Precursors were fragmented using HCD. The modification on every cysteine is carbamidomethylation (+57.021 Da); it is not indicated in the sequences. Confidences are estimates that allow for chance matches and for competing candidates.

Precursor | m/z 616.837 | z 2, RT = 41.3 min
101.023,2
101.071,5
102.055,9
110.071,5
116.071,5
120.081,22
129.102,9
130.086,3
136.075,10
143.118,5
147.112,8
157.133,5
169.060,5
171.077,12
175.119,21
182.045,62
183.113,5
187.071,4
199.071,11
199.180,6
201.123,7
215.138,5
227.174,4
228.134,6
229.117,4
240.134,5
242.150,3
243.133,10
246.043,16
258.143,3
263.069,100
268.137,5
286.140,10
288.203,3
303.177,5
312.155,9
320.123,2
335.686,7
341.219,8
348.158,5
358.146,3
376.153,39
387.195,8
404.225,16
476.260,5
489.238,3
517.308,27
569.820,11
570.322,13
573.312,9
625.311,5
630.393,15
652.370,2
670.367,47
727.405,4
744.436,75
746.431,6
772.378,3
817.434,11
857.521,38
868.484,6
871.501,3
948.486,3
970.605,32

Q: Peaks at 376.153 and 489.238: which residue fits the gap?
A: For a gap of 113.085, the match is leucine or isoleucine (L/I), with residue mass 113.084.

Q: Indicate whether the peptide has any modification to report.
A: Yes, report oxidation on M2.

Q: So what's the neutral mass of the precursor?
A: From (m/z − 1.00728) × 2 we get 1231.659 Da.

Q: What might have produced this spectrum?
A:
1. DM(+15.99)LINILTQR	firm

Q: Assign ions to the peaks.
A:
263.069	b2
744.436	y6
376.153	b3
857.521	y7
970.605	y8
517.308	y4
175.119	y1
404.225	y3
630.393	y5
199.071	b2-CH4SO
312.155	b3-CH4SO
341.219	internal-LIN
387.195	y3-NH3
199.180	internal-LI-CO
228.134	internal-IN
101.071	Q immonium
215.138	internal-LT
348.158	a3
303.177	y2
727.405	y6-NH3
227.174	internal-LI
489.238	b4
358.146	b3-H2O
652.370	b6-CH4SO

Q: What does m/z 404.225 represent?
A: The ion y3 accounts for m/z 404.225: the last 3 residues (TQR), charge 1+.

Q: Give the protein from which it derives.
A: Annexin A10 (ANXA10, Q9UJ72), residues 38 to 47.